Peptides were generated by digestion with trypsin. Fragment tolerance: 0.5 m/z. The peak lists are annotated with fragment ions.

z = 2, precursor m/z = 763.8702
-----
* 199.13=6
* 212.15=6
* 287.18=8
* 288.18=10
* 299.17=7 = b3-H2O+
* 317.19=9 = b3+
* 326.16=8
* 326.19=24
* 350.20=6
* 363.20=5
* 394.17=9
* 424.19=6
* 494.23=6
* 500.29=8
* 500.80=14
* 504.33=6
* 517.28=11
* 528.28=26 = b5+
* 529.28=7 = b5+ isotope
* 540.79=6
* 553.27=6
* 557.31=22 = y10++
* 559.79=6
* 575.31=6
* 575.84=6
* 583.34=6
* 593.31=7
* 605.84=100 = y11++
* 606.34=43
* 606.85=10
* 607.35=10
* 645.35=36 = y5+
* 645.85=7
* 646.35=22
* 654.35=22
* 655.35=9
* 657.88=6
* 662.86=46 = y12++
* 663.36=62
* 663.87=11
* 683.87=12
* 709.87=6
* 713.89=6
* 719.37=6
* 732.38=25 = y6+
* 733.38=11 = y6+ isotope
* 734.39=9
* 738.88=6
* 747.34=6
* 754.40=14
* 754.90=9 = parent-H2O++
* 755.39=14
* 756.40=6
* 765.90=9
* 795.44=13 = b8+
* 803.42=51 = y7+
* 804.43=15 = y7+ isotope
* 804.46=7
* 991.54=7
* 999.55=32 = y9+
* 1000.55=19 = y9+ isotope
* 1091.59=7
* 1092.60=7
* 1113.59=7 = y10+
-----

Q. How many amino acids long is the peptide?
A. Residue count: 14.

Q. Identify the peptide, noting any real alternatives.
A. TTNPNPVASFEGHR - 99%

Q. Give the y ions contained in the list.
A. y5, y6, y7, y9, y10, y11 and y12.

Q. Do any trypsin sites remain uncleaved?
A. Missed sites: 0.